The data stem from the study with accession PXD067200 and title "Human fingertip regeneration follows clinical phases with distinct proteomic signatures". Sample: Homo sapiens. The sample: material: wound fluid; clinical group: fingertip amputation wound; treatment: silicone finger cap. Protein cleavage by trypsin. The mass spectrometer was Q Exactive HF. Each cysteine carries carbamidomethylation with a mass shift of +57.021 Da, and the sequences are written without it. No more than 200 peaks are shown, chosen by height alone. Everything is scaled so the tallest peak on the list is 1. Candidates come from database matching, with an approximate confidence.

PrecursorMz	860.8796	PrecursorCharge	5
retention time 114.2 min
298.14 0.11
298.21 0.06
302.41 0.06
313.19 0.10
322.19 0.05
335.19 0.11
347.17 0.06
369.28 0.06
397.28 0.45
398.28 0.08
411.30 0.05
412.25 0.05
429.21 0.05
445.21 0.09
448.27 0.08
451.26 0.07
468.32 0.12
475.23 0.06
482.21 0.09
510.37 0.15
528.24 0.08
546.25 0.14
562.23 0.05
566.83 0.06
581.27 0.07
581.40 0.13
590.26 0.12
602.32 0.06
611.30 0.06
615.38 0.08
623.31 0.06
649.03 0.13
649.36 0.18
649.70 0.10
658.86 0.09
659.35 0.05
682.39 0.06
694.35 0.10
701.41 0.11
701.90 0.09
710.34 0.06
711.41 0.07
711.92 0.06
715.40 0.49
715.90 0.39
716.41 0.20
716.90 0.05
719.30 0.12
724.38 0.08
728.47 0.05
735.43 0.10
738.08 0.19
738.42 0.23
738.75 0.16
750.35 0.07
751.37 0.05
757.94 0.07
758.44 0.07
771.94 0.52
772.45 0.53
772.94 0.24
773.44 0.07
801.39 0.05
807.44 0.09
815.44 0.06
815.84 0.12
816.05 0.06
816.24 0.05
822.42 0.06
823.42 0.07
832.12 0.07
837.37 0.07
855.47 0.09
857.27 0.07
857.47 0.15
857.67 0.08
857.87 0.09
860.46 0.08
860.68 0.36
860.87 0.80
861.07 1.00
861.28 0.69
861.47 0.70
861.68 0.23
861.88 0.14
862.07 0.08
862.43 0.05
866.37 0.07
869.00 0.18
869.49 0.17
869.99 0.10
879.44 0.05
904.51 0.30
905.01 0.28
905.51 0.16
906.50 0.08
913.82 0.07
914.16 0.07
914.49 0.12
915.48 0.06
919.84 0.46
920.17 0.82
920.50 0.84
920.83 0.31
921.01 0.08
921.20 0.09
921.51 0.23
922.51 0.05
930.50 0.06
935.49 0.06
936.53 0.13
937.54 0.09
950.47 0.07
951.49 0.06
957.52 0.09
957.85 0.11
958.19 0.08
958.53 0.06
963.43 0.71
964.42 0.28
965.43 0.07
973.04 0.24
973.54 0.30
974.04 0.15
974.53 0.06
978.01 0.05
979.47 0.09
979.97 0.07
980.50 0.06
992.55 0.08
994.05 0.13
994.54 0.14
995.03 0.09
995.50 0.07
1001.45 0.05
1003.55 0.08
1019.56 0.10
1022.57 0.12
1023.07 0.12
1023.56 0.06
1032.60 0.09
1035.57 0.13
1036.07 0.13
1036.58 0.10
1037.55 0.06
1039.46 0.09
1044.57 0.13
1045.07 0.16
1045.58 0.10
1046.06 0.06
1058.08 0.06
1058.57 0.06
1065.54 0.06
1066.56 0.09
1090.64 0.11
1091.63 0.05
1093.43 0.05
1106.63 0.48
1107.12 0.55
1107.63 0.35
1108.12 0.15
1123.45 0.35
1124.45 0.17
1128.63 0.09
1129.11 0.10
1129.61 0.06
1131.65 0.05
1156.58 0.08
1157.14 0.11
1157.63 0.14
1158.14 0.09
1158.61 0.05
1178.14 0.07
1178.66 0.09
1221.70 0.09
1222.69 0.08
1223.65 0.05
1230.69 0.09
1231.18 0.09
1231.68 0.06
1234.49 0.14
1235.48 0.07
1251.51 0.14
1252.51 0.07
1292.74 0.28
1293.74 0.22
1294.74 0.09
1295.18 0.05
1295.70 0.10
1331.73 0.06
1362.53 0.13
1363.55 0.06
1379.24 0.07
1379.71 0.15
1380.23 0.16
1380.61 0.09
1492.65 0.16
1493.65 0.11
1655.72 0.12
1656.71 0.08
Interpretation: no peptide assigned
Measured neutral mass: 4299.362 Da